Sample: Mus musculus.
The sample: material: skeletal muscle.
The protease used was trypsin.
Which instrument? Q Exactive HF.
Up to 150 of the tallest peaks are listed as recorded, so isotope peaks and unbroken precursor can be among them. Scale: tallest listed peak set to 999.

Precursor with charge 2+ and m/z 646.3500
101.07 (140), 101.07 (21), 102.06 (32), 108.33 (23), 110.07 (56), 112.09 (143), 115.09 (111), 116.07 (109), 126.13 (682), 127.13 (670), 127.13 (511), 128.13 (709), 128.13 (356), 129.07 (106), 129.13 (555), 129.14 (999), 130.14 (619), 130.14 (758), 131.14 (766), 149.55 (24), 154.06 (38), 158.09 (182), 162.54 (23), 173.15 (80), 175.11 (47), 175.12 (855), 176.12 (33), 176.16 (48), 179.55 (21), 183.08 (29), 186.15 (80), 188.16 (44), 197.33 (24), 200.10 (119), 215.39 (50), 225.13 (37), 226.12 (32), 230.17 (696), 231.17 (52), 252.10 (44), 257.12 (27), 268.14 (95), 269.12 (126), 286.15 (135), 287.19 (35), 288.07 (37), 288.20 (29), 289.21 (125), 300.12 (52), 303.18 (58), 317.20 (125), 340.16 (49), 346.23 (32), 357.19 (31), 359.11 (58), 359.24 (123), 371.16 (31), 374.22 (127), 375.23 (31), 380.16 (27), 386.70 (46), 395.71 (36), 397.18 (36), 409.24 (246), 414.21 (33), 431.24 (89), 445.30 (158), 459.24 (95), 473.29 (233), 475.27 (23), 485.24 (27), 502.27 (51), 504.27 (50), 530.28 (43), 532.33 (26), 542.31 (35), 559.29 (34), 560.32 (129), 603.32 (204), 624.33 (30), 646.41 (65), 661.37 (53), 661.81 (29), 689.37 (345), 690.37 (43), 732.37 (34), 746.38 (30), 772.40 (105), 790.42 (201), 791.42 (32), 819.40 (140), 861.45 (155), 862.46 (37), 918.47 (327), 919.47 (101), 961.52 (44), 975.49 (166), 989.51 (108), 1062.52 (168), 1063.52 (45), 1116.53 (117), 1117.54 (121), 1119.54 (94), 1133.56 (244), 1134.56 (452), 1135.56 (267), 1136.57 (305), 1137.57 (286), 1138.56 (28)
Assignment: [+229.1629]-SGVSETAGAQR (confidence 0.99)
Modifications: a TMT 6/10/11-plex tag on the N-terminus; Chemical formula: C49[13C]4H91N16[15N]O20; Error: +9.6 ppm; Explained intensity: 74%; Backbone bonds with an ion: 10 of 10; Organism: Mus musculus; Neutral mass: 1290.685 Da; Termini: one end was not made by the enzyme; Order not shown by the fragments: none
Identified fragments: 129.14 reporter ion, 175.12 y1, 131.14 reporter ion, 130.14 reporter ion, 128.13 reporter ion, 230.17 cleaved tag, 126.13 reporter ion, 127.13 reporter ion, 130.14 reporter ion, 129.13 reporter ion, 127.13 reporter ion, 128.13 reporter ion, 689.37 b5, 918.47 b8, 473.29 b3, 603.32 y6, 790.42 b6, 158.09 y1-NH3, 975.49 y10, 445.30 a3, 861.45 b7, 112.09 imm. R-NH3, 101.07 imm. Q, 819.40 y8, 286.15 y2-NH3, 560.32 b4, 374.22 b2, 289.21 a1, 317.20 b1, 200.10 internal AQ, 989.51 b9, 129.07 internal AG, 772.40 b6-H2O, 919.47 b8 isotope, 431.24 y4, 303.18 y2, 661.37 a5, 231.17 cleaved tag isotope, 502.27 y5, 961.52 a9, 690.37 b5 isotope, 862.46 b7 isotope, 542.31 b4-H2O, 732.37 y7, 414.21 y4-NH3, 176.12 y1 isotope, 102.06 imm. E, 791.42 b6 isotope, 346.23 a2, 375.23 b2 isotope, 357.19 y3-NH3, 257.12 internal GAQ, 485.24 y5-NH3, 532.33 a4